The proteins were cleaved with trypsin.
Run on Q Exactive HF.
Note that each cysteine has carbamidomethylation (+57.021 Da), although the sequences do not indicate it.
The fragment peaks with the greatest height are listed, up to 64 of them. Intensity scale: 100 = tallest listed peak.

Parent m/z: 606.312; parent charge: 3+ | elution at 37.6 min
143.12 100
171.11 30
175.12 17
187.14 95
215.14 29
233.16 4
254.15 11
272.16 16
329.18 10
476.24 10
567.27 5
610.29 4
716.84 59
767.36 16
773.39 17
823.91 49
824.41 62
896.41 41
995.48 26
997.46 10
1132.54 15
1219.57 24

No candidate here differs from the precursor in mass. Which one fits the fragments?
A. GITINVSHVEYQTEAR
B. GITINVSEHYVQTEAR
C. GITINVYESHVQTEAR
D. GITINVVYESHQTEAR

Final answer: A, GITINVSHVEYQTEAR. Tally of matched b and y ions: 13 for A, 10 for B, 9 for C and 9 for D.

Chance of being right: 0.99
Ions assigned:
- 143.12: a2
- 171.11: b2
- 175.12: y1
- 187.14: internal IT-CO
- 215.14: internal IT
- 254.15: b3-H2O
- 272.16: b3
- 329.18: internal TIN
- 476.24: y4
- 610.29: y10^2
- 716.84: y12^2
- 767.36: y6
- 773.39: y13^2
- 823.91: y14^2
- 824.41: y14^2 isotope
- 896.41: y7
- 995.48: y8
- 1132.54: y9
- 1219.57: y10